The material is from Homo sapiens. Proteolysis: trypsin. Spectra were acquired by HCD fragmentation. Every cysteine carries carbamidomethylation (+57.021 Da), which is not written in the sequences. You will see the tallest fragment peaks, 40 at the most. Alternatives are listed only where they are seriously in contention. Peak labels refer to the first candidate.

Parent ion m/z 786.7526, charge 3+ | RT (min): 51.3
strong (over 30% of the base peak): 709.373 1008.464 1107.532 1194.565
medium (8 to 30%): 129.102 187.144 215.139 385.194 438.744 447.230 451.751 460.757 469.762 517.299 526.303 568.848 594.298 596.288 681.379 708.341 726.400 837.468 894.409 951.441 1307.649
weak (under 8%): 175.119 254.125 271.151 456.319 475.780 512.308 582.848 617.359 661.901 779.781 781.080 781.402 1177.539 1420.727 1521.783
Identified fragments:
m/z 175.119: y1
m/z 187.144: internal TL-CO
m/z 215.139: internal TL
m/z 254.125: b2-NH3
m/z 271.151: b2
m/z 385.194: b3
m/z 447.230: y4
m/z 456.319: internal LKTL
m/z 460.757: b8-H2O^2+
m/z 469.762: b8^2+
m/z 517.299: b9-H2O^2+
m/z 526.303: b9^2+
m/z 582.848: b10^2+
m/z 594.298: y5
m/z 596.288: b5
m/z 617.359: b11-H2O^2+
m/z 681.379: a6
m/z 708.341: y6
m/z 709.373: b6
m/z 781.080: p-NH3^3+
m/z 837.468: b7
m/z 951.441: y8
m/z 1008.464: y9
m/z 1107.532: y10
m/z 1177.539: y11-NH3
m/z 1194.565: y11
m/z 1307.649: y12
m/z 1420.727: y13
m/z 1521.783: y14
Putative IDs:
1. NRNPNLKTLLSVGGWNFGSQR - almost certain
Modifications: none
Chemical formula: C103H164N34O30
Calculated mass: 2357.2353 Da
Explained intensity: 83%
Protein: Chitinase-3-like protein 1 (CHI3L1, P36222)
Residues: 85-105
Taxon: Homo sapiens
Measured neutral mass: 2357.236 Da